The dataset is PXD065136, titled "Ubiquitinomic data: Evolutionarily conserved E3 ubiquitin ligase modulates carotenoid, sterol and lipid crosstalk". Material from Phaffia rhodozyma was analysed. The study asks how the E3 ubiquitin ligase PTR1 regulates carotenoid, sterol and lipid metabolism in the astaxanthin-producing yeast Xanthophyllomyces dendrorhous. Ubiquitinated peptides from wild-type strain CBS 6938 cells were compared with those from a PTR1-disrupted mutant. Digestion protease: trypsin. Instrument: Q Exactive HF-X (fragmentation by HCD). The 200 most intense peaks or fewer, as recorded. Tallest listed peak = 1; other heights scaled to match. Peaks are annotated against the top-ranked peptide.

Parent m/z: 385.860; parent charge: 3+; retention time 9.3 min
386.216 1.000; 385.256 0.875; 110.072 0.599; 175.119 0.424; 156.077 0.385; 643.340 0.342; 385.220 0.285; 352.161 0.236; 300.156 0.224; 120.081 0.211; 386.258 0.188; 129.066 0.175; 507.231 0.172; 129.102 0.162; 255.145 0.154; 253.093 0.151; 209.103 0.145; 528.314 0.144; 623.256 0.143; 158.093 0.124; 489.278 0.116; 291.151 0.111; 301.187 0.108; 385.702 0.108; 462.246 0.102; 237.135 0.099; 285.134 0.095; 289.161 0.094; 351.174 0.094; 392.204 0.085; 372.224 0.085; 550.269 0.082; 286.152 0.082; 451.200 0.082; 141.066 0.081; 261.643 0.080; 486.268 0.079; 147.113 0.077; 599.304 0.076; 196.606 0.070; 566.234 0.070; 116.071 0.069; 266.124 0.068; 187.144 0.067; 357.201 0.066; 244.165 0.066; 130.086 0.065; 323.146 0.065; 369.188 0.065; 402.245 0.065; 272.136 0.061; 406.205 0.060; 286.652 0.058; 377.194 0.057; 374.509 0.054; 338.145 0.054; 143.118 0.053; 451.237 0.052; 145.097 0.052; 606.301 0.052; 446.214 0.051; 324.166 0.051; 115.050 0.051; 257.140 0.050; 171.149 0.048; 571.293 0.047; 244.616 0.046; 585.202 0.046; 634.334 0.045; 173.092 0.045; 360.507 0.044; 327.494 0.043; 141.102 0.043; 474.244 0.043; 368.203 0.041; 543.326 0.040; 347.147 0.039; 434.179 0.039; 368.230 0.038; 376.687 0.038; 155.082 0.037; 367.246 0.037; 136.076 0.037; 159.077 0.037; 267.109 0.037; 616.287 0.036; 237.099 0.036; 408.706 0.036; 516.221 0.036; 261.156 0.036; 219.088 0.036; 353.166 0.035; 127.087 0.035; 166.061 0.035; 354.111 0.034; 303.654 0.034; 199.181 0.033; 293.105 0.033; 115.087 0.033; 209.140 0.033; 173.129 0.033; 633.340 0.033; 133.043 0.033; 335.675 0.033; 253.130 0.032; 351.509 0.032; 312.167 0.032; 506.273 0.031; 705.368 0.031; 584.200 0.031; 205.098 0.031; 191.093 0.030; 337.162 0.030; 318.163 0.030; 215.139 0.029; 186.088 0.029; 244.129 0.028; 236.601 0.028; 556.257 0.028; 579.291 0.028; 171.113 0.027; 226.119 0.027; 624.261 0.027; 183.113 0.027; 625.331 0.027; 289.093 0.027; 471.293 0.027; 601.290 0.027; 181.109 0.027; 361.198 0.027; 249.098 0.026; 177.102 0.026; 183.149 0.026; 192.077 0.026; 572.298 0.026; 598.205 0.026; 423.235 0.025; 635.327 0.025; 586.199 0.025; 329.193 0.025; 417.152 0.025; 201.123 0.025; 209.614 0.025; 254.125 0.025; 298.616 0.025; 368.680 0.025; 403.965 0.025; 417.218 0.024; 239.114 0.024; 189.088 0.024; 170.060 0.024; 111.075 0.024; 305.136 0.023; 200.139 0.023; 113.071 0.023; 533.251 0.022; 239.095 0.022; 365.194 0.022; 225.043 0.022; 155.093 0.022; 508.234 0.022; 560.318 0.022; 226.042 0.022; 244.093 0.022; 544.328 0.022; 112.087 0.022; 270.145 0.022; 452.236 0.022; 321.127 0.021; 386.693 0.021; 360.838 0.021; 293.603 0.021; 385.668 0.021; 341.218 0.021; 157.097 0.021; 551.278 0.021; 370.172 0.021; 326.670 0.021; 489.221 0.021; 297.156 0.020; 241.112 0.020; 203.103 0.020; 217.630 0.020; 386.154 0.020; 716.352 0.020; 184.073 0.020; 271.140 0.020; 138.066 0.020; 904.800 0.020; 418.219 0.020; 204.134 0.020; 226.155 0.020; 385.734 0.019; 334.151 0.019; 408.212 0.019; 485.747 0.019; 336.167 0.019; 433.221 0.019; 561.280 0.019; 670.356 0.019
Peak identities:
- 110.07: Imm-H
- 156.08: y1
- 352.16: internal VDH
- 507.23: y4
- 255.15: y2
- 158.09: a2
- 237.14: y2-H2O
- 392.20: y3
- 550.27: b5
- 451.20: b4
- 196.61: y3^2+
- 323.15: b3
- 606.30: y5
- 324.17: y8^3+
- 434.18: b4-NH3
- 408.71: y7-NH3^2+
- 353.17: internal VDH isotope
- 303.65: y5^2+
- 705.37: y6
- 337.16: internal AHQ
- 186.09: b2
- 417.22: y7^2+
- 111.08: Imm-H isotope
- 305.14: b3-H2O
- 533.25: b5-NH3
- 365.19: internal HQV
- 508.23: y4 isotope
- 489.22: y4-H2O
- 138.07: y1-H2O
- 408.21: y7-H2O^2+
- 485.75: y8^2+
Peptide matches: {"NAHQVVDHVH": 0.99}
Modified residues: none; Elemental formula: C49H74N18O15; Share of listed intensity explained: 21%; Backbone bonds with an ion: 8 of 9; Peptide ends: one end was not made by the enzyme; Residues the ladder does not order: N1-A2